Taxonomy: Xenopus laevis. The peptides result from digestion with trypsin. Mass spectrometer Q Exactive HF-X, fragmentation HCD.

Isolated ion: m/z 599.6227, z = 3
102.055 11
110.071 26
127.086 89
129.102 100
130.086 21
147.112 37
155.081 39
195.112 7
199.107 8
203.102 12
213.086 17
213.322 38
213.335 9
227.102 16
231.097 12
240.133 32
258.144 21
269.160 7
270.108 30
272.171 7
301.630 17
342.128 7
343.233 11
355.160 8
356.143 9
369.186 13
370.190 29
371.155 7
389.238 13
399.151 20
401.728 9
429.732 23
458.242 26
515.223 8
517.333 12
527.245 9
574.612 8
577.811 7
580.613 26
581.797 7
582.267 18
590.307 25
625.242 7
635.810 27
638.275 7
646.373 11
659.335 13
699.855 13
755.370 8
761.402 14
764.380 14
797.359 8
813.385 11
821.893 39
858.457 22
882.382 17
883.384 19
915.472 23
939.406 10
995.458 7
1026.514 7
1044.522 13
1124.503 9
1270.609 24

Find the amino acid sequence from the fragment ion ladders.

The precursor sits at m/z 599.6227 with charge 3+, so the neutral mass is 1795.846 Da.

y-ion series, C-terminus onward, starting at 19.018 (water plus a proton):
y1 147.112: +128.094 = K
y3 389.238: +242.126 = a gap (could be E + L/I, or K + N, in either order)
y4 517.333: +128.095 = K
y5 646.373: +129.040 = E
y6 761.402: +115.029 = D
y7 858.457: +97.055 = P
y8 915.472: +57.015 = G
y9 1044.522: +129.050 = E
y11 1270.609: +226.087 = a gap (could be E + P, in either order)
Last y -> MH+ (whole peptide): 526.24 = a gap of unknown composition

b ladder, read from the N-terminal end, beginning with a proton (1.007):
b2 155.081: +154.074 = a gap (could be G + P, in either order)
b3 270.108: +115.027 = D
b4 399.151: +129.043 = E
b5 527.245: +128.094 = K
b? 882.382: +355.137 = a gap of unknown composition
b? 939.406: +57.024 = G

Reading, N- to C-terminus: (154.074 Da)DEK(226.087 Da)EGPDEK(242.126 Da)K (unresolved stretches are given as masses).

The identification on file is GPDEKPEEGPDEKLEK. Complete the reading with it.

154.074 = GP (calculated 154.074)
226.087 = PE (calculated 226.095)
242.126 = LE (calculated 242.127)
The peptide's calculated mass is 1795.848 Da.

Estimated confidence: 0.99
What each peak is:
ion	m/z
y1	147.112
y3	389.238
y4	517.333
y5	646.373
y6	761.402
y7	858.457
y7^2+	429.732
y8	915.472
y8^2+	458.242
y9	1044.522
y11	1270.609
y11^2+	635.810
y12^2+	699.855
y13^2+	764.380
y14^2+	821.893
y15^3+	580.613
b2	155.081
b3	270.108
b4	399.151
b5	527.245
b8	882.382
b9	939.406
y1-H2O	129.102
y1-NH3	130.086
y2-H2O	258.144
y9-H2O	1026.514
y13-H2O^2+	755.370
y14-NH3^2+	813.385
a2	127.086
a4	371.155
internal PE-CO	199.107
internal PD	213.086
internal PE	227.102
internal PDE	342.128
internal PEE	356.143
internal PEEGPD	625.242
immonium E	102.055
b8 M+1	883.384